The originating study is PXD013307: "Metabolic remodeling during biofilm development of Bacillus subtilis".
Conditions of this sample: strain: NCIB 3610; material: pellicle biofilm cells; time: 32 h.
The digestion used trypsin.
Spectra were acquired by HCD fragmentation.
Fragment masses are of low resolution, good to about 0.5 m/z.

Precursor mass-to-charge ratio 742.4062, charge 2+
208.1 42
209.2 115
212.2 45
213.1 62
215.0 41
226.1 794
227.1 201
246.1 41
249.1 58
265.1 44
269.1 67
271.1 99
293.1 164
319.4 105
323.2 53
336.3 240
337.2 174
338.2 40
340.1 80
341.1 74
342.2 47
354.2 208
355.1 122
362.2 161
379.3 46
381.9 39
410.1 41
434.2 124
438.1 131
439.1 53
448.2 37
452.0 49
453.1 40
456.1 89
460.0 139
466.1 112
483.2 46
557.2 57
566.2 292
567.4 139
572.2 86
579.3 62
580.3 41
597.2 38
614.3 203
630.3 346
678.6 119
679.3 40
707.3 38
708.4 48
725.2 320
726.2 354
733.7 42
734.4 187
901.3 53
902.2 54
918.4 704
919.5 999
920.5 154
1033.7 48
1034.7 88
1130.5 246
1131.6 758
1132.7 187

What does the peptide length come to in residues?
13 residues long.

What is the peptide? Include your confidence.
KPKPDPNQLSFGR, confident, 99%

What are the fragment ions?
466.1 y(4), 579.3 y(5) +L, 707.3 y(6) +Q, 918.4 y(8) +PN, 460.0 y(8)++, 1130.5 y(10) +PD, 630.3 y(11)++ +K, 678.6 y(12)++ +P, 226.1 b(2) +KP, 354.2 b(3) +K, 566.2 b(5) +PD, 215.0 y(2)-NH3, 362.2 y(3)-NH3, 448.2 y(4)-H2O, 901.3 y(8)-NH3, 208.1 b(2)-H2O, 209.2 b(2)-NH3, 336.3 b(3)-H2O, 434.2 b(4)-NH3, 567.4 b(5) isotope